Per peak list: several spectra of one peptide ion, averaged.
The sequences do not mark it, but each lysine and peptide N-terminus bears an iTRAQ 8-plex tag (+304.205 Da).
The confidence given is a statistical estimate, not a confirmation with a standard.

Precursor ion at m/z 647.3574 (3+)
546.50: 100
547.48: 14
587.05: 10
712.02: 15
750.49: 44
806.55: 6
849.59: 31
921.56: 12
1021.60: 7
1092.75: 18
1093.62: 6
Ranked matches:
1. TMSAEPVAVVELPHR - low
Annotation:
546.50: 100 = b8++
547.48: 14 = unassigned
587.05: 10 = b9-H2O++
712.02: 15 = unassigned
750.49: 44 = y6+
806.55: 6 = unassigned
849.59: 31 = y7+
921.56: 12 = b6+
1021.60: 7 = unassigned
1092.75: 18 = unassigned
1093.62: 6 = unassigned

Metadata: The sample under study is from Arabidopsis thaliana. Note that fragmentation was by CID. Fragment m/z values are accurate only to about 0.5.